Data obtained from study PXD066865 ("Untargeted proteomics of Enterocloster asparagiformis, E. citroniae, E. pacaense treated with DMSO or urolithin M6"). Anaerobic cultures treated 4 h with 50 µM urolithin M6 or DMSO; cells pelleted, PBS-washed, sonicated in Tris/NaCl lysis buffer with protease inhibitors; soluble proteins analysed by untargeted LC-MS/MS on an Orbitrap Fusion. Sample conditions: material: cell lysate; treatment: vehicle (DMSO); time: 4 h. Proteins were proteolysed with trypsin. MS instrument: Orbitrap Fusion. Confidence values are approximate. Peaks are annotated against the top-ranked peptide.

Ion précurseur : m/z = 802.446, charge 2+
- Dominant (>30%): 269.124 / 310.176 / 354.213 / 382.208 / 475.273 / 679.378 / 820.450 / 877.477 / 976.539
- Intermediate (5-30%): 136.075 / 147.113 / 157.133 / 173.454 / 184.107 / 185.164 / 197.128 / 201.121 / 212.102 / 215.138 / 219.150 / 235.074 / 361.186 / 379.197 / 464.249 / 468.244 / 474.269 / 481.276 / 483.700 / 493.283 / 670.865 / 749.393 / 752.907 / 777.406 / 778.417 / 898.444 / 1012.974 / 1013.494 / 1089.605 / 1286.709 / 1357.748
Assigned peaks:
y1 147.11
y4 468.24
y8 820.45
y9 877.48
y10 976.54
y14 1357.75
y14^2 679.38
y15^2 752.91
y14-17^2 670.87
a2 219.15
internal IS 201.12
internal PGN 269.12
internal PGNI 382.21
internal PGNIV 481.28
Proposed sequence: VFPGNIVGPAAISSFK (90%)
Modifications: none
Molecular formula: C76H118N18O20
Theoretical neutral mass: 1602.8770 Da
Share of listed intensity explained: 52%
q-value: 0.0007
Measured neutral mass: 1602.877 Da
Residues the ladder does not order: P3-I6, P9-I12, S13-F15